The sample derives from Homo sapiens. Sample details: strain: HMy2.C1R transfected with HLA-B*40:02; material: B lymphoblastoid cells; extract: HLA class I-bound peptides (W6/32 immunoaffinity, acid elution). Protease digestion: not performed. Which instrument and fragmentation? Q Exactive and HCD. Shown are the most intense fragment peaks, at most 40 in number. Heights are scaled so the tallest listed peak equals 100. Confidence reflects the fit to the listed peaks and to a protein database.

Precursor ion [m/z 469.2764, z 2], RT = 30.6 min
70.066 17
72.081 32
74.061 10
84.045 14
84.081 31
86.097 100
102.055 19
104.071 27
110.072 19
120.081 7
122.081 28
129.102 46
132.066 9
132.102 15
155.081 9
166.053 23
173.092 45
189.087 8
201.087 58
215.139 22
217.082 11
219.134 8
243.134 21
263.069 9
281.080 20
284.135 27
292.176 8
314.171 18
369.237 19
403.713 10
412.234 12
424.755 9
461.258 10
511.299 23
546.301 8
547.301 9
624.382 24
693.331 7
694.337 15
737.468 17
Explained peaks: 284.135 y(3) +HGA; 412.234 y(4) +K; 511.299 y(5) +V; 624.382 y(6) +L; 737.468 y(7) +L; 369.237 y(7) 2+; 201.087 b(2) +AE; 314.171 b(3) +L; 424.755 b(8) 2+; 173.092 a(2); 215.139 int EL-CO; 243.134 int EL; 72.081 imm. V; 84.045 imm. E-H2O; 84.081 imm. K-NH3; 86.097 imm. L/I; 102.055 imm. E; 110.072 imm. H
Call: AELLVKHGA (very strong)
Mods: none
Chemical formula: C42H72N12O12
Error: -1.1 ppm
Matched intensity: 62%
Bond coverage: 6 of 8
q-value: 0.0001
Neutral mass: 936.538 Da
Order not shown by the fragments: A1-E2, H7-G8